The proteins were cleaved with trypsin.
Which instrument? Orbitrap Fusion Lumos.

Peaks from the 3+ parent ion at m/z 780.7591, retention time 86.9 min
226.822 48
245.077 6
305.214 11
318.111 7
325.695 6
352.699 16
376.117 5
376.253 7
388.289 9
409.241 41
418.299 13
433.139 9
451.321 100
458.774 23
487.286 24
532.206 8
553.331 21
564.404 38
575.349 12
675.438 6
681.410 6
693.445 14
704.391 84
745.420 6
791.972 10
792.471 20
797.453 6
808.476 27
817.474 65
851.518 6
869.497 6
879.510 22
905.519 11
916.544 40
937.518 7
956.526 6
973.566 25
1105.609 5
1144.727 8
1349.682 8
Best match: [TMTpro]-AAGAELVGMEDLADQ[Deamidated]IK[TMTpro] - secure, 99%
Modifications: a TMTpro tag on the N-terminus, deamidation on Q15 and a TMTpro tag on K17 | Formula: C89[13C]14H172N20[15N]4O34S | Intensity explained: 60% | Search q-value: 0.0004 | Measured neutral mass: 2339.255 Da | Residues the ladder does not order: A2-A4, M9-L12
Annotated peaks: 245.077 -> internal-ED, 305.214 -> tag ion, 318.111 -> internal-GME, 376.117 -> internal-MED, 376.253 -> b1+, 433.139 -> internal-GMED, 451.321 -> y1+, 564.404 -> y2+, 575.349 -> b4+, 675.438 -> y3-H2O+, 693.445 -> y3+, 704.391 -> b5+, 808.476 -> y4+, 817.474 -> b6+, 879.510 -> y5+, 916.544 -> b7+, 973.566 -> b8+